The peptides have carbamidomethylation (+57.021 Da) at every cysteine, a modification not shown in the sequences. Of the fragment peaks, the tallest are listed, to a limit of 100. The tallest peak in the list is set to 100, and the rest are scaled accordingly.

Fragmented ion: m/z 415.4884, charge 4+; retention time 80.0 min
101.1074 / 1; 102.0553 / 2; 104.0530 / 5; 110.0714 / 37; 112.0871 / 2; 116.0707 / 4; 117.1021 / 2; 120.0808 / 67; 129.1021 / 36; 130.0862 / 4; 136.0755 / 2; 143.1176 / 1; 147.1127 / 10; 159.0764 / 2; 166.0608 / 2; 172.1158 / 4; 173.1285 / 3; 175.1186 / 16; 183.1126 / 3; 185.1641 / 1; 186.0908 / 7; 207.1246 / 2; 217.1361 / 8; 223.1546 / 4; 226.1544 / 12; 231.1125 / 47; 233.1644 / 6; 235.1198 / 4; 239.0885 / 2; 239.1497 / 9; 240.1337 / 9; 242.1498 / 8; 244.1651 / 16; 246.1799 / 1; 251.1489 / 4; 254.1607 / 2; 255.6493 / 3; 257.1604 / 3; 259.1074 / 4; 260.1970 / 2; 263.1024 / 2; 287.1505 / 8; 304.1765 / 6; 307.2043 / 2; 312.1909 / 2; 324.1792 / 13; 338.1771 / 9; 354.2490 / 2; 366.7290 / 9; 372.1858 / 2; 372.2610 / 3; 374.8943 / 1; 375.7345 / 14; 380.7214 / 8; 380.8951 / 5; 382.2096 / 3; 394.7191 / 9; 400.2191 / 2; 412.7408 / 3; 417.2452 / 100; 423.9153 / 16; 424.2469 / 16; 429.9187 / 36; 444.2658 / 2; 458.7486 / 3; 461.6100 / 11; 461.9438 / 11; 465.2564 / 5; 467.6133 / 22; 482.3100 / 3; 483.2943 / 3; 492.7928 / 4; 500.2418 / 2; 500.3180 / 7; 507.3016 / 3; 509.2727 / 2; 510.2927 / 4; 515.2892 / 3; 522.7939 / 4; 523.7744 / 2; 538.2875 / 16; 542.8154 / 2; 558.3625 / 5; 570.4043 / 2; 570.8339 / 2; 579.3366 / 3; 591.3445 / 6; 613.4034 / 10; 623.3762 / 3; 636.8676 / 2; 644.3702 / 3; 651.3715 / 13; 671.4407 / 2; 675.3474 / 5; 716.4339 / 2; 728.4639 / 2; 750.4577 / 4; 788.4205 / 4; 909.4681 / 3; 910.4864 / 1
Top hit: (-17.03)-QFLFRPHHIQKPK
Confidence in the match: 0.99
Mods: cyclisation to pyroglutamate on the N-terminus | Chemical formula: C80H119N23O16 | Protein's organism: Homo sapiens | Order not shown by the fragments: Q1-F2
Peak annotations:
  120.0808 F immonium
  231.1125 a2
  110.0714 H immonium
  429.9187 y10(3+)
  129.1021 y1-H2O
  467.6133 y11(3+)
  244.1651 y2
  538.2875 internal-FRPH
  375.7345 y6(2+)
  226.1544 y2-H2O
  147.1127 y1
  613.4034 y5
  242.1498 y4-NH3(2+)
  500.3180 y4
  380.8951 y9(3+)
  130.0862 y1-NH3
  492.7928 y8(2+)
  750.4577 y6
  259.1074 b2
  372.2610 y3
  644.3702 y10(2+)
  482.3100 y4-H2O
  483.2943 y4-NH3
  909.4681 b7
  507.3016 internal-HIQK
  112.0871 R-NH3 immonium
  523.7744 b8(2+)
  354.2490 y3-H2O
  307.2043 y5(2+)
  570.8339 y9(2+)
  444.2658 y7(2+)
  372.1858 b3
  101.1074 K immonium

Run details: The sample is from Homo sapiens. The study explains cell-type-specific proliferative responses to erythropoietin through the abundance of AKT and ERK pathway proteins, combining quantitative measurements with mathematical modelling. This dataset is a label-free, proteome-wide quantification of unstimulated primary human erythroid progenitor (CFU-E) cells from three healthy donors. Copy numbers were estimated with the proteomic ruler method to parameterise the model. Experimental condition: strain: primary erythroid progenitor (CFU-E) cells; material: whole cell lysate; clinical group: healthy donor; treatment: unstimulated, growth factor deprived; method: label-free LC-MS/MS, Q Exactive. Protease for the digest: trypsin. Precursors were fragmented using HCD.